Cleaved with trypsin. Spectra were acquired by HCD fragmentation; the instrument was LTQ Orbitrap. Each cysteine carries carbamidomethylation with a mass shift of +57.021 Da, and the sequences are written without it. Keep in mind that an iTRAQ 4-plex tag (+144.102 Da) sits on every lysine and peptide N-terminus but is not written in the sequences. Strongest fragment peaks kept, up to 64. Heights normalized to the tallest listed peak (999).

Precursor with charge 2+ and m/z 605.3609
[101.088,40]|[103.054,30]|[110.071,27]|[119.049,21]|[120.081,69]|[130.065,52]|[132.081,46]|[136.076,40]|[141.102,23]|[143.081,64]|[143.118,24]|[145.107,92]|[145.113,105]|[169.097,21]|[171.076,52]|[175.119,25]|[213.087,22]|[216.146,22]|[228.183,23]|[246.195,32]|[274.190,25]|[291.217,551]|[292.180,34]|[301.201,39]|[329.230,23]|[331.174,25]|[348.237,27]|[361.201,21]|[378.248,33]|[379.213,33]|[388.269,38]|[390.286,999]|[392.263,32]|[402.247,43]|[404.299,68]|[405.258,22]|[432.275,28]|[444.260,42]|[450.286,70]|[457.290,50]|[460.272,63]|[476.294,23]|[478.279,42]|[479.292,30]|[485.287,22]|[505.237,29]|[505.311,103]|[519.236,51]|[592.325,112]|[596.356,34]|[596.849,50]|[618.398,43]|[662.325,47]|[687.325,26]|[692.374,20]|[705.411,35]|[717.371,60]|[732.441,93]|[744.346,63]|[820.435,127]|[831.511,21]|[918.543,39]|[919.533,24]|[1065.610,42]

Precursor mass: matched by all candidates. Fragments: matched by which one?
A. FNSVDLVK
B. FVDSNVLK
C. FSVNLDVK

C
Matching b and y ions: 7 for A, 4 for B and 13 for C.

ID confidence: 0.99
Matched peaks:
ion	m/z
immonium F	120.081
y1-NH3	274.190
y1	291.217
b1	292.180
b2-H2O	361.201
b2	379.213
y2	390.286
a3	450.286
b3-H2O	460.272
b3	478.279
y3	505.311
b4	592.325
precursor-H2O(2+)	596.356
precursor-NH3(2+)	596.849
y4	618.398
b5	705.411
y5	732.441
b6	820.435
y6	831.511
y7	918.543